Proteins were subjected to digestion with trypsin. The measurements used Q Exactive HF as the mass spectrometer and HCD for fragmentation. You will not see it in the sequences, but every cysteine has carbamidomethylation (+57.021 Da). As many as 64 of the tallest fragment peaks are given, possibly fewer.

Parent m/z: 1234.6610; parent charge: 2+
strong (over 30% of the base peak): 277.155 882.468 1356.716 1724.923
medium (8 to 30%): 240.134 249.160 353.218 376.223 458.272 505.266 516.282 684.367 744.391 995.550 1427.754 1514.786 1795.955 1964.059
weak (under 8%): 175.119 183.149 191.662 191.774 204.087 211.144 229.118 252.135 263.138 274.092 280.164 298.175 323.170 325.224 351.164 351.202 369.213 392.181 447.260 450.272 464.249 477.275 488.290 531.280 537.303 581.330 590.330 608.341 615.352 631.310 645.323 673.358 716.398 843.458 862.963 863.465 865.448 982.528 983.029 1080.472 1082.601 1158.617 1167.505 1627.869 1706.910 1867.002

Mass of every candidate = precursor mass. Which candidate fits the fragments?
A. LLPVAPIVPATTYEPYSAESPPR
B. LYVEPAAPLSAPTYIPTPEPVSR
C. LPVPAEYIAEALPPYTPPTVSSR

Option B.

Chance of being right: 0.99
Identified fragments: 1724.923: y16+, 882.468: y8+, 1356.716: y12+, 277.155: b2+, 1964.059: y19+, 240.134: internal PAA, 1514.786: y14+, 458.272: y4+, 1427.754: y13+, 249.160: a2+, 684.367: y6+, 376.223: b3+, 744.391: b7+, 995.550: y9+, 1795.955: y17+, 505.266: b4+, 353.218: internal AAPL, 450.272: internal PAAPL, 229.118: internal VE, 983.029: y19++ M+1, 369.213: internal APLS, 863.465: y16++ M+1, 1158.617: y10+, 392.181: internal YVE, 298.175: internal PLS, 982.528: y19++, 862.963: y16++, 1627.869: y15+, 716.398: a7+, 1867.002: y18+, 183.149: internal PL-CO, 537.303: internal PAAPLS, 263.138: internal YV, 673.358: b6+, 211.144: internal PL, 865.448: y8-NH3+, 1706.910: y16-H2O+, 280.164: internal PLS-H2O, 175.119: y1+